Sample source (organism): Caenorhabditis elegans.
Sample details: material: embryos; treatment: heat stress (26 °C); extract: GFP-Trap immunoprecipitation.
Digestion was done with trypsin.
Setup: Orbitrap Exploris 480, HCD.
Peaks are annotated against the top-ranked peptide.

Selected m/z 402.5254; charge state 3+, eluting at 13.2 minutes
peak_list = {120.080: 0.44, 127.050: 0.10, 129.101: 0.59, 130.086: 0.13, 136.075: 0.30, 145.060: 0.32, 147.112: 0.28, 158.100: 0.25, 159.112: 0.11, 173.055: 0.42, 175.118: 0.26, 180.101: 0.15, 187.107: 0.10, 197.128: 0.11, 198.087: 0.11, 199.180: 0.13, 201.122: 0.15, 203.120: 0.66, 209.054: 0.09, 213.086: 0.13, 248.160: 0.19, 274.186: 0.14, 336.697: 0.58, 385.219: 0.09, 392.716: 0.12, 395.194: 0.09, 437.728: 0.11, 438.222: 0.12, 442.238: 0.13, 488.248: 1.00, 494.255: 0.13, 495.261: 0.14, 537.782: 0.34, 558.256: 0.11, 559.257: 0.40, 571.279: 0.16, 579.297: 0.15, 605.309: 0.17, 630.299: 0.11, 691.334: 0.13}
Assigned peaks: 147.11 = y1+, 248.16 = y2+, 385.22 = y3+, 442.24 = y4+, 571.28 = y5+, 129.10 = y1-H2O+, 130.09 = y1-NH3+, 197.13 = b2-CH4SO+
Sequences that fit: {"LM[+15.9949]C[+57.0215]TLEGHTK": "fairly confident, 90%"}
Modified residues: oxidation on M2 and carbamidomethylation on C3; Formula: C49H84N14O17S2; Theoretical neutral mass: 1204.5580 Da; Explained intensity: 18%; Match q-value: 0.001; Observed mass: 1204.554 Da; Residues the ladder does not order: L1-L5